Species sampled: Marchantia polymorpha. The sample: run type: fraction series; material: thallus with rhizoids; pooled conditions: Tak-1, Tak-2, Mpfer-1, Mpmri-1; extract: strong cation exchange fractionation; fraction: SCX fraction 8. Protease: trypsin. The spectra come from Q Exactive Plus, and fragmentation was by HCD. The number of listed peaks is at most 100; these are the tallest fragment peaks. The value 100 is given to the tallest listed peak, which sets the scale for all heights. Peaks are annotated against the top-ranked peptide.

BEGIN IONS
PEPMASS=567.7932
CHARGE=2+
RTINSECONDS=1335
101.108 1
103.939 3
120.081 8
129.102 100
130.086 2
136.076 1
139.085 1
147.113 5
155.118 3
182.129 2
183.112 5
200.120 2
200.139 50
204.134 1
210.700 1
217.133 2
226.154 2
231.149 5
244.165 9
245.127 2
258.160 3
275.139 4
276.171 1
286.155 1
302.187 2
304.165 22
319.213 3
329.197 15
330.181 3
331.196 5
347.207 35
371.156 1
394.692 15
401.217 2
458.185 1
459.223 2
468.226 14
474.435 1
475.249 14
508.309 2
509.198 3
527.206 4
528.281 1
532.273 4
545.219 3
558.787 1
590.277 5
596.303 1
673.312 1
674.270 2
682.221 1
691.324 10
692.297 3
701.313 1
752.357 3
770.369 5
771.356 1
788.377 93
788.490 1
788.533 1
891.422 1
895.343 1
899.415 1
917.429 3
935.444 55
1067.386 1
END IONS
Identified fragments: y1 = 147.113; y2 = 244.165; y3 = 331.196; y5 = 475.249; y6 = 590.277; y7 = 691.324; y8 = 788.377; y8^2 = 394.692; y9 = 935.444; y9^2 = 468.226; y10^2 = 532.273; b2 = 200.139; b3 = 347.207; b9 = 891.422; y1-H2O = 129.102; y1-NH3 = 130.086; y2-H2O = 226.154; y7-H2O = 673.312; y8-H2O = 770.369; y8-NH3 = 771.356; y9-H2O = 917.429; y9-H2O^2 = 459.223; b2-H2O = 182.129; b2-NH3 = 183.112; b3-H2O = 329.197; b3-NH3 = 330.181; b5-NH3 = 528.281; a3 = 319.213; precursor-H2O^2 = 558.787; internal-FP-CO = 217.133; internal-FP = 245.127; internal-KF = 276.171; internal-PTDG = 371.156; internal-PTDGS = 458.185; internal-PTDGSS = 545.219; Imm-K = 101.108; Imm-F = 120.081
Suggested sequence: AKFPTDGSSPK
P(correct): 0.99
Calculated mass: 1133.5717 Da | Precursor error: +0.1 ppm | Share of listed intensity explained: 86% | Bonds covered: 9 of 10 | Source protein: Fructose-1,6-bisphosphatase, cytosolic (AXG93_4491s1030, A0A176WS00) | Organism: Marchantia polymorpha | Precursor neutral mass: 1133.572 Da | Order taken from the database: G7-S8